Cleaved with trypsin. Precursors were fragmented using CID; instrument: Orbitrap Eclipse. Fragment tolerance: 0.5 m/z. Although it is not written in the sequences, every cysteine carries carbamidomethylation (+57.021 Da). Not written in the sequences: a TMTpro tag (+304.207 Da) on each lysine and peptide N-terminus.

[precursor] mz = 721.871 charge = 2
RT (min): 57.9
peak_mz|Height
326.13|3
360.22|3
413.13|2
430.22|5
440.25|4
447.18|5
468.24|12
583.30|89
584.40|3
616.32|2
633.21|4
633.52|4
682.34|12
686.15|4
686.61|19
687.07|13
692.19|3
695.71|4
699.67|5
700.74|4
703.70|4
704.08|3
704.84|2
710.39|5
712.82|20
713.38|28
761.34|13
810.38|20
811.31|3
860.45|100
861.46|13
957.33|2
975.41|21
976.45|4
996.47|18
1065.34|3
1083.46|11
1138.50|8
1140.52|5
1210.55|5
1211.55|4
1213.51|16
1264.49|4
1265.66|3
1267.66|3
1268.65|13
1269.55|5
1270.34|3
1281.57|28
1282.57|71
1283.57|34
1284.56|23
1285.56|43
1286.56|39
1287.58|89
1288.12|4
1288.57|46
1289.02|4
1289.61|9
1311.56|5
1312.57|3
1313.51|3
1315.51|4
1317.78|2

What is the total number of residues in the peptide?
Number of residues: 9.

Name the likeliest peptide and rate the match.
  YDVQWSGQR | 0.99

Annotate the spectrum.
{"y3": 360.22, "y4": 447.18, "y5": 633.21, "y6": 761.34, "y7": 860.45, "y8": 975.41, "b1": 468.24, "b2": 583.30, "b3": 682.34, "b4": 810.38, "b5": 996.47, "b6": 1083.46, "b7": 1140.52, "b8": 1268.65, "y4-17": 430.22, "y5-17": 616.32, "y8-18": 957.33, "a1": 440.25, "precursor-18^2+": 712.82, "b2 isotope": 584.40, "b4 isotope": 811.31, "y7 isotope": 861.46, "y8 isotope": 976.45, "b8 isotope": 1269.55}

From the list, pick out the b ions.
b1, b2, b3, b4, b5, b6, b7 and b8.

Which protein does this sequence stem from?
Putative secreted protein (KY5_0172, A0A291Q0G6), residues 467 to 475.

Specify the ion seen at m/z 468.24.
mz=468.24; ion=b1; description=the first residue (Y), charge 1+